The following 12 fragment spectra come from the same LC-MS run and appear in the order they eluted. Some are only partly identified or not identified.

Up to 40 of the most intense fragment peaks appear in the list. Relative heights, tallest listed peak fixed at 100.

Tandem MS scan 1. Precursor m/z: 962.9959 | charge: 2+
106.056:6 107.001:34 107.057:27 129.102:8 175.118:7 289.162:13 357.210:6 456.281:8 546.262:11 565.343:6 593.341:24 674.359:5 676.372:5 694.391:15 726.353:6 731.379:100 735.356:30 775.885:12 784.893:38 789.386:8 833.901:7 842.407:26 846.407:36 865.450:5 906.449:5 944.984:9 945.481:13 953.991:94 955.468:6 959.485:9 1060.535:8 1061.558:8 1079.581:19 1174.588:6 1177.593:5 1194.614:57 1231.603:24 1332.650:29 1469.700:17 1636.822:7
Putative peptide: LKDVHTGNTLN(deam)GKGAENR
Assignment confidence: 0.99
Matched intensity: 85% | Cleavages seen: 15 of 17 | Taxon: Bacteroides intestinalis
Fragment ions: y1 175.118; y2 289.162; y5 546.262; y6 674.359; y7 731.379; y8 846.407; y9 959.485; y10 1060.535; y11 1174.588; y12 1231.603; y13 1332.650; y14 1469.700; y14++ 735.356; y15++ 784.893; y16++ 842.407; y17++ 906.449; b3 357.210; b4 456.281; b5 593.341; b6 694.391; b8 865.450; b10 1079.581; b11 1194.614; b16 1636.822; y14-H2O++ 726.353; y15-H2O++ 775.885; y16-NH3++ 833.901; b6-H2O 676.372; b10-H2O 1061.558; b11-NH3 1177.593; a5 565.343; parent-H2O++ 953.991

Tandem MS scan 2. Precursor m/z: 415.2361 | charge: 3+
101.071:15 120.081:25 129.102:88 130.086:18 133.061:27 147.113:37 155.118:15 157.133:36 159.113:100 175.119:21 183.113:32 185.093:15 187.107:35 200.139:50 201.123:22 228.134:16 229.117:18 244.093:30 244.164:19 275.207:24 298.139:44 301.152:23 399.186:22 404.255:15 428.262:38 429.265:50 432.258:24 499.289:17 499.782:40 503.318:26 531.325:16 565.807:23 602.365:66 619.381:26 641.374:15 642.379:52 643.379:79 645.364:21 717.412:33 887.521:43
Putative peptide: LDILDELREK
Assignment confidence: 0.65
Fragment ions: y1 147.113; y3 432.258; y9++ 565.807; b2 229.117; y1-H2O 129.102; y1-NH3 130.086; y8-H2O++ 499.289; y8-NH3++ 499.782; a2 201.123

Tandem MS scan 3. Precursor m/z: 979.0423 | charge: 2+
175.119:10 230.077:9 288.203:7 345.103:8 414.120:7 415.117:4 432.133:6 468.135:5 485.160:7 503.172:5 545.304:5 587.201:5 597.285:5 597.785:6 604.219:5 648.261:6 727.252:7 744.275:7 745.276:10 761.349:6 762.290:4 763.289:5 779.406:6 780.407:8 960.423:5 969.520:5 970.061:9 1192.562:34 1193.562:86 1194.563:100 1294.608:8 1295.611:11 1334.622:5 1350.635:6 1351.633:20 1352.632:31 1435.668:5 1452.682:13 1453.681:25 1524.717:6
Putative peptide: EGAVVIDVGTTRVPDATKK isolated at M+1
Assignment confidence: 0.30
Fragment ions: y5-NH3 545.304; parent-H2O++ 969.520

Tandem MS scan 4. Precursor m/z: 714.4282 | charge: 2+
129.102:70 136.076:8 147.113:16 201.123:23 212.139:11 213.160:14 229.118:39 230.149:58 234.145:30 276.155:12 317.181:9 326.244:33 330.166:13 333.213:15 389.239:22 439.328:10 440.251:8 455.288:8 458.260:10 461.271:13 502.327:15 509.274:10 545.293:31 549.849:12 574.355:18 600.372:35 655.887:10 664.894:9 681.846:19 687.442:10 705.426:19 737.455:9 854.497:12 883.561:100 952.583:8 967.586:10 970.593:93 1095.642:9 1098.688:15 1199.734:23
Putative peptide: VETKSPVILQVSK
Assignment confidence: 0.99
Matched intensity: 87% | Cleavages seen: 11 of 12
Fragment ions: y1 147.113; y2 234.145; y3 333.213; y4 461.271; y5 574.355; y6 687.442; y8 883.561; y9 970.593; y10 1098.688; y10++ 549.849; y11 1199.734; y11++ 600.372; y12++ 664.894; b2 229.118; b3 330.166; b4 458.260; b5 545.293; b8 854.497; b9 967.586; b10 1095.642; y1-H2O 129.102; y9-H2O 952.583; y12-H2O++ 655.887; b4-H2O 440.251; a2 201.123; parent-H2O++ 705.426; internal-TK-H2O 212.139; internal-VI 213.160; internal-TK 230.149; internal-TKS 317.181; internal-VIL 326.244

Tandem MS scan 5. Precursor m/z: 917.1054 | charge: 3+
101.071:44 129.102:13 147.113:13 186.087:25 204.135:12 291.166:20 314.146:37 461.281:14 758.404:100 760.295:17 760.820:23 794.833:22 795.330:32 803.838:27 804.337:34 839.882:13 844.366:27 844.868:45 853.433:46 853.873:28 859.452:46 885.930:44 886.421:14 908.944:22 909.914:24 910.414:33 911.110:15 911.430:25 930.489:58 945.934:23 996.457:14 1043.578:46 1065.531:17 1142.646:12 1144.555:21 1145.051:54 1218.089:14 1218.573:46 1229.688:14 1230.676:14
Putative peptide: ANQFSEQYHHN(deam)YSVLATPAEGLSGK
Assignment confidence: 0.75
Alternatives: ANQFSEQ(deam)YHHNYSVLATPAEGLSGK (0.10)
The site of the modification is ambiguous.
Fragment ions, assuming the first: y1 147.113; y2 204.135; y3 291.166; y5 461.281; y8 758.404; y9 859.452; y10 930.489; y11 1043.578; y12 1142.646; y13 1229.688; y21++ 1145.051; y22++ 1218.573; b2 186.087; b3 314.146; b12++ 760.820; b13++ 804.337; b14++ 853.873; b15++ 910.414; b16++ 945.934; b17++ 996.457; y1-H2O 129.102; b13-H2O++ 795.330; b14-H2O++ 844.868; parent-H2O+++ 911.110; parent-NH3+++ 911.430; immonium Q 101.071

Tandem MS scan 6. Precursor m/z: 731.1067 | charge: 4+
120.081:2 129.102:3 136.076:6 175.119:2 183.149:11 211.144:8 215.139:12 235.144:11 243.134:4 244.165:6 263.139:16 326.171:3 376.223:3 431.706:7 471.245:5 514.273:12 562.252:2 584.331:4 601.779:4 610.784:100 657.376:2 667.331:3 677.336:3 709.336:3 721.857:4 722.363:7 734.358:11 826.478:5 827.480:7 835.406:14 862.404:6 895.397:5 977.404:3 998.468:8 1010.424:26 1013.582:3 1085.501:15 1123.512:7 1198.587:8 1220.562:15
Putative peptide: ITNAGVLESHPHDVSITSEAPNYSRPE isolated at M+1
Assignment confidence: 0.40
Fragment ions: y7 862.404; y7++ 431.706; b2 215.139; b13-H2O++ 677.336; immonium Y 136.076

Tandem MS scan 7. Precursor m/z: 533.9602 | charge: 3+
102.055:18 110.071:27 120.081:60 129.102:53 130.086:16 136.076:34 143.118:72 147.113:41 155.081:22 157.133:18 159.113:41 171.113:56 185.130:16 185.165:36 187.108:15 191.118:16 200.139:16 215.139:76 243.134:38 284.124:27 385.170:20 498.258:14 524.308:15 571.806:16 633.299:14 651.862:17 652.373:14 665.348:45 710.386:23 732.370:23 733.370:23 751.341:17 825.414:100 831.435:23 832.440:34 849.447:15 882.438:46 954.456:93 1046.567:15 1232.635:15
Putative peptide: GLVPGETIVVEGYHK isolated at M+2
Assignment confidence: 0.90
Matched intensity: 39% | Cleavages seen: 5 of 14
Fragment ions: y1 147.113; y5 633.299; y6 732.370; y7 831.435; b2 171.113; y1-H2O 129.102; y1-NH3 130.086; a2 143.118; internal-PGE 284.124; internal-PGET 385.170; internal-PGETI 498.258; immonium E 102.055; immonium H 110.071; immonium Y 136.076; y6 isotope 733.370; y7 isotope 832.440

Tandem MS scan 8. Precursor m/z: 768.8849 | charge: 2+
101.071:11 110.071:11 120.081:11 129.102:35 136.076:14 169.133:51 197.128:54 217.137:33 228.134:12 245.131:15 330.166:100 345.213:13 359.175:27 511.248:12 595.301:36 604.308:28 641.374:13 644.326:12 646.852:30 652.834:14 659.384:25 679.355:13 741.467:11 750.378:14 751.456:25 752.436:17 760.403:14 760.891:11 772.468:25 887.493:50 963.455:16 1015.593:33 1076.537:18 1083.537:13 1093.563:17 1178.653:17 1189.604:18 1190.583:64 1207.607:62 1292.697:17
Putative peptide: QEASIHISNLNPVD
Assignment confidence: 0.30
Alternatives: QEASIHLSNLNPVD (0.30)
These differ only by I and L, which have the same mass.
Fragment ions, assuming the first: y3 330.166; b10 1093.563; b11 1207.607; b11++ 604.308; b12++ 652.834; b5-H2O 511.248; b9-NH3 963.455; b10-NH3 1076.537; b11-H2O 1189.604; b11-NH3 1190.583; b11-H2O++ 595.301; b12-NH3++ 644.326; a1 101.071; internal-PV-CO 169.133; internal-PV 197.128; internal-NL 228.134; immonium H 110.071

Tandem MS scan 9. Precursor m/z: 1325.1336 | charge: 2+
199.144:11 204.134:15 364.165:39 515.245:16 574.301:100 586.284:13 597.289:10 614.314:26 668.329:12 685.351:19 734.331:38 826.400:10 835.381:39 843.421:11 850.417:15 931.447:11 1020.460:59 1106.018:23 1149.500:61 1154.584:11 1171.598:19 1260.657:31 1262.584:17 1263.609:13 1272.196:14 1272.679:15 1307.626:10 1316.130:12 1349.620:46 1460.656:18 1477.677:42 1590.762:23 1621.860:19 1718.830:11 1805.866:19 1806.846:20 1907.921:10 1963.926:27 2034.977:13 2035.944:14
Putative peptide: VVETNAAGTSQIQSIEGQTC(cam)PLC(cam)GK isolated at M+1
Assignment confidence: 0.99
Matched intensity: 73% | Cleavages seen: 16 of 24
Fragment ions: y2 204.134; y3 364.165; y5 574.301; y6 734.331; y7 835.381; y9 1020.460; y10 1149.500; y11 1262.584; y12 1349.620; y13 1477.677; y14 1590.762; y15 1718.830; y16 1805.866; y18 1963.926; b2 199.144; b6 614.314; b7 685.351; b9 843.421; b12 1171.598; y13-NH3 1460.656; b6-NH3 597.289; b7-NH3 668.329; b9-NH3 826.400; parent-NH3++ 1316.130

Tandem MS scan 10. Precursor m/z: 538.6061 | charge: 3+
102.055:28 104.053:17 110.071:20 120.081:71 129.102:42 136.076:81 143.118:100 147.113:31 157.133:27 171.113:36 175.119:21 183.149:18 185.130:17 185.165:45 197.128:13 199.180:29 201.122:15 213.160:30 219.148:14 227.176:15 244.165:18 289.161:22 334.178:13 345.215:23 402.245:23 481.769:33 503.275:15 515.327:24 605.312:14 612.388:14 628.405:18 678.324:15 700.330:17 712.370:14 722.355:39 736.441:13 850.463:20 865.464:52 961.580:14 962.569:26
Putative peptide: AVEDLTTYPSILGGR with a sodium ion in place of a proton (+21.982 Da) (unlocalised)
Assignment confidence: 0.40
Fragment ions: y1 175.119; y3 289.161; y4 402.245; y5 515.327; y13++ 722.355; b2 171.113; a2 143.118; immonium E 102.055; immonium Y 136.076

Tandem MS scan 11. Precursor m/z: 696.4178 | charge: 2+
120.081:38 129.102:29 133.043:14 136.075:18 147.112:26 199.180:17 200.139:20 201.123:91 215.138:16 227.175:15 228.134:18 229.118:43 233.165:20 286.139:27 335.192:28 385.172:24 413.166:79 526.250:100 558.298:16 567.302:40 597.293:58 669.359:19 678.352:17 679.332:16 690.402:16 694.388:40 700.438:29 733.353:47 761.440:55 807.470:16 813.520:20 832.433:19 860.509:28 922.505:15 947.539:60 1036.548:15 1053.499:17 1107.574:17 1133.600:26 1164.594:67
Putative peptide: LTSLAVIPITHIN
Assignment confidence: 0.70
Fragment ions: y6 694.388; y7 807.470; b2 215.138; y2-H2O 228.134; y2-NH3 229.118

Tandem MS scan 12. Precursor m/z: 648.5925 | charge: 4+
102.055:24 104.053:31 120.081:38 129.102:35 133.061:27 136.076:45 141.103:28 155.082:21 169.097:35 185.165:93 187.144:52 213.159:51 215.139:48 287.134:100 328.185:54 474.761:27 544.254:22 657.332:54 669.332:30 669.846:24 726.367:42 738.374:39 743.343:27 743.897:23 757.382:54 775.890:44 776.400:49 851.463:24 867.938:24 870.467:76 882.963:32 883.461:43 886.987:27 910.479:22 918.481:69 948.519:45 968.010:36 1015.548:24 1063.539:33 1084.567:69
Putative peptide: PAFGGNIVATIVNPEHRPQM(ox)ATVR
Assignment confidence: 0.90
Matched intensity: 36% | Cleavages seen: 8 of 23
Fragment ions: y11++ 669.332; y12++ 726.367; y13++ 775.890; y15++ 882.963; y16++ 918.481; y17++ 968.010; b2 169.097; b6 544.254; b7 657.332; y13-CH4SO++ 743.897; y18-H2O++ 1015.548; b10-H2O 910.479; a2 141.103; immonium E 102.055; immonium M 104.053; immonium F 120.081; y15++ isotope 883.461

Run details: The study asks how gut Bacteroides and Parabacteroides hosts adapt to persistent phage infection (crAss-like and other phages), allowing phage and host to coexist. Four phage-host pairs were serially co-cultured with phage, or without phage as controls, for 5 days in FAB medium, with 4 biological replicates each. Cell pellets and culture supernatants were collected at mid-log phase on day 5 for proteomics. Digested with trypsin. Which instrument and fragmentation? Orbitrap Exploris 480 and HCD.